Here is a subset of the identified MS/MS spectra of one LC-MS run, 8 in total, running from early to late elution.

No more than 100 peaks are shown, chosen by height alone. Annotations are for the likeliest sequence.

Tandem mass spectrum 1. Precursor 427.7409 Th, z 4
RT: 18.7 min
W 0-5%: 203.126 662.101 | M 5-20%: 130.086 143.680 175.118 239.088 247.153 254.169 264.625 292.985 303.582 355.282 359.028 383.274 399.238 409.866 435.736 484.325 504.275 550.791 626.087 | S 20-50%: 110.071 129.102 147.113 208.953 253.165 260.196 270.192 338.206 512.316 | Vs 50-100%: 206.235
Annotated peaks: 147.113 (y(1)+ +K), 260.196 (y(2)+ +L), 435.736 (y(7)++), 270.192 (b(2)+ +IR), 383.274 (b(3)+ +L), 512.316 (b(4)+ +E), 129.102 (y(1)-H2O+), 130.086 (y(1)-NH3+), 253.165 (b(2)-NH3+), 355.282 (a(3)+), 484.325 (a(4)+), 110.071 (H immonium), 254.169 (b(2)-NH3+ M+1)
ID: IRLEPSAAHTKEDLK - 99%
Precursor error: +1.7 ppm
Neutral mass: 1706.934 Da
Order not shown by the fragments: I1-R2, P5-A8, H9-D13

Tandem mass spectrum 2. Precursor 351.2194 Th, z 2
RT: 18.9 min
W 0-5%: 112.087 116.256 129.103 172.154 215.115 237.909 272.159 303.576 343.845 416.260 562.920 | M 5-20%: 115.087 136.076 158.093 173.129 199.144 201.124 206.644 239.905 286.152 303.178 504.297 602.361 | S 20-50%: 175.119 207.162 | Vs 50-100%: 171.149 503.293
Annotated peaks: 175.119 (y(1)+ +R), 303.178 (y(3)+ +AG), 416.260 (y(4)+ +L), 503.293 (y(5)+ +S), 602.361 (y(6)+ +V), 199.144 (b(2)+ +VV), 158.093 (y(1)-NH3+), 215.115 (y(2)-NH3+), 286.152 (y(3)-NH3+), 171.149 (a(2)+), 173.129 (SL-CO internal), 201.124 (SL internal), 272.159 (SLA internal), 112.087 (R-NH3 immonium), 172.154 (a(2)+ M+1), 504.297 (y(5)+ M+1)
ID: VVSLAGR - 99%
Precursor error: +1.5 ppm
Neutral mass: 700.424 Da
Order not shown by the fragments: A5-G6

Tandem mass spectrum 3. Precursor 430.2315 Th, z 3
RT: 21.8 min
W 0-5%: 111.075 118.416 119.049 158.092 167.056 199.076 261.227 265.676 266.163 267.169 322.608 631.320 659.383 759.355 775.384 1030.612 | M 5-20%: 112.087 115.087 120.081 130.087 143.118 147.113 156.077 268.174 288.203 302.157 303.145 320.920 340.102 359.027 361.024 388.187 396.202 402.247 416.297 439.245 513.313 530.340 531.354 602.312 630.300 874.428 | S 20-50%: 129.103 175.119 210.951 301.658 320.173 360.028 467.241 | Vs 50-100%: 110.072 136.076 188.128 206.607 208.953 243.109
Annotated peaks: 147.113 (y(1)+ +K), 416.297 (y(3)+ +IR), 530.340 (y(4)+ +N), 265.676 (y(4)++), 659.383 (y(5)+ +E), 320.173 (b(2)+ +YR), 467.241 (b(3)+ +F), 630.300 (b(4)+ +Y), 759.355 (b(5)+ +E), 129.103 (y(1)-H2O+), 130.087 (y(1)-NH3+), 513.313 (y(4)-NH3+), 303.145 (b(2)-NH3+), 439.245 (a(3)+), 602.312 (a(4)+), 112.087 (R-NH3 immonium), 120.081 (F immonium), 136.076 (Y immonium)
ID: YRFYENIRK - 99%
Precursor error: +0.2 ppm
Neutral mass: 1287.673 Da
Order not shown by the fragments: Y1-R2, I7-R8

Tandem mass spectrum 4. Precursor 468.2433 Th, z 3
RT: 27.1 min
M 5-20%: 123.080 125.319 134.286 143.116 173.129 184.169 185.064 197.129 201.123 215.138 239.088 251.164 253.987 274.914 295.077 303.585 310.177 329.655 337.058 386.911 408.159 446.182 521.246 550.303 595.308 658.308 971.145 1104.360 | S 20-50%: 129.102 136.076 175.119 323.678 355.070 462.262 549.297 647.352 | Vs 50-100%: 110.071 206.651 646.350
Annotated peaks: 175.119 (y(1)+ +R), 462.262 (y(4)+ +SVT), 549.297 (y(5)+ +S), 646.350 (y(6)+ +P), 323.678 (y(6)++), 295.077 (b(2)+ +M[Oxidation]M[Oxidation]), 408.159 (b(3)+ +I), 521.246 (b(4)+ +I), 658.308 (b(5)+ +H), 329.655 (b(5)++), 173.129 (VT-CO internal), 197.129 (VP internal), 201.123 (VT internal), 110.071 (H immonium), 550.303 (y(5)+ M+1), 647.352 (y(6)+ M+1)
ID: M[Oxidation]M[Oxidation]IIHVPSSVTR - 99%
Precursor error: -2.0 ppm
Neutral mass: 1401.708 Da
Order not shown by the fragments: S9-T11

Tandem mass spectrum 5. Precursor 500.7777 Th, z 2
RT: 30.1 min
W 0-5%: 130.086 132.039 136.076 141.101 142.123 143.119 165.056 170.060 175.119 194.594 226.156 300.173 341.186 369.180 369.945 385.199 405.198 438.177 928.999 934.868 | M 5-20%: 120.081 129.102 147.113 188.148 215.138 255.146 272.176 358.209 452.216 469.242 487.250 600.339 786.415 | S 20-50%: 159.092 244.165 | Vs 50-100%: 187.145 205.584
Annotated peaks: 147.113 (y(1)+ +K), 244.165 (y(2)+ +P), 358.209 (y(3)+ +N), 487.250 (y(4)+ +E), 600.339 (y(5)+ +I), 786.415 (y(6)+ +W), 215.138 (b(2)+ +TI), 129.102 (y(1)-H2O+), 130.086 (y(1)-NH3+), 226.156 (y(2)-H2O+), 341.186 (y(3)-NH3+), 469.242 (y(4)-H2O+), 385.199 (y(6)-NH3++), 187.145 (a(2)+), 272.176 (IW-CO internal), 300.173 (IW internal), 159.092 (W immonium), 188.148 (a(2)+ M+1)
ID: TIWIENPK - 99%
Precursor error: +1.9 ppm
Neutral mass: 999.541 Da
Order not shown by the fragments: T1-I2

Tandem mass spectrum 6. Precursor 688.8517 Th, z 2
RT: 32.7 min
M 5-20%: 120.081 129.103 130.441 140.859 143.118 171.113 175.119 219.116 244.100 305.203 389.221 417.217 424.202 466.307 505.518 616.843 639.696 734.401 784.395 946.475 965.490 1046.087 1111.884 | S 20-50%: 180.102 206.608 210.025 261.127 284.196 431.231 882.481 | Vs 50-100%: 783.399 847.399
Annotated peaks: 175.119 (y(1)+ +R), 847.399 (y(7)+), 424.202 (y(7)++), 946.475 (y(8)+ +V), 171.113 (b(2)+ +GI), 284.196 (b(3)+ +I), 431.231 (b(4)+ +M[Oxidation]), 783.399 (y(7)-CH4SO+), 143.118 (a(2)+), 784.395 (y(7)-CH4SO+ M+1)
ID: GIIM[Oxidation]VPM[Oxidation]EEAVR - 90%
Precursor error: +3.5 ppm
Neutral mass: 1375.689 Da
Order not shown by the fragments: G1-I2, P6-V11

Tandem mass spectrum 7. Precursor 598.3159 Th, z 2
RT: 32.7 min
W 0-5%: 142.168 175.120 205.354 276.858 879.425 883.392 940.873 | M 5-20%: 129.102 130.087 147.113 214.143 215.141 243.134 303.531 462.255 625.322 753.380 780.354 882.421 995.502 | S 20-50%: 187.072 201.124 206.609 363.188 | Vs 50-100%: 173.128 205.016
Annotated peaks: 147.113 (y(1)+ +K), 363.188 (y(3)+ +SE), 462.255 (y(4)+ +V), 625.322 (y(5)+ +Y), 753.380 (y(6)+ +Q), 882.421 (y(7)+ +E), 995.502 (y(8)+ +L), 201.124 (b(2)+ +SL), 129.102 (y(1)-H2O+), 130.087 (y(1)-NH3+), 173.128 (a(2)+), 215.141 (LE-CO internal), 243.134 (LE internal)
ID: SLLEQYVSEK - 99%
Precursor error: +3.4 ppm
Neutral mass: 1194.617 Da
Order not shown by the fragments: S1-L2, S8-E9

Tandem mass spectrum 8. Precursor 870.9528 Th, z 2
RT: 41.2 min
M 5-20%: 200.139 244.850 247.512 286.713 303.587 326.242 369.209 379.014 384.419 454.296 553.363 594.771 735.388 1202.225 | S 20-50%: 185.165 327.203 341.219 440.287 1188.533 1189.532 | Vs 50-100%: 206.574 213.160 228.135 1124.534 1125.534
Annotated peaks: 1188.533 (y(10)+), 594.771 (y(10)++), 213.160 (b(2)+ +VI), 326.242 (b(3)+ +I), 440.287 (b(4)+ +N), 553.363 (b(5)+ +I), 1124.534 (y(10)-CH4SO+), 185.165 (a(2)+), 228.135 (GAV internal), 341.219 (IIN internal), 1125.534 (y(10)-CH4SO+ M+1), 1189.532 (y(10)+ M+1)
ID: VIINIPYEYM[Oxidation]GAVSR - 90%
Precursor error: -0.3 ppm
Neutral mass: 1739.891 Da
Order not shown by the fragments: V1-I2, P6-R15

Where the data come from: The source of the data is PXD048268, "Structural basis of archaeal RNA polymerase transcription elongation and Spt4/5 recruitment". The sample originates from Pyrococcus furiosus. Structure-function study of archaeal RNA polymerase and Spt4/5 in Pyrococcus furiosus. Affinity purification-mass spectrometry compared His-tagged RNA polymerase (rpoD-tagged strain) pulldowns with a His-tag-only control strain to identify interacting proteins, four replicates each. Experimental condition: strain: HisOnly; material: His-tag affinity eluate from cell lysate; genotype: plasmid expressing 6xHis-tag only; treatment: pulldown bait: His-tag only (control); time: 12 hours growth; medium: half-strength SME with yeast extract, peptone, pyruvate; setting: 95 °C, anaerobic. The peptides come from proteins digested with trypsin. The instrument in this experiment was Q Exactive HF.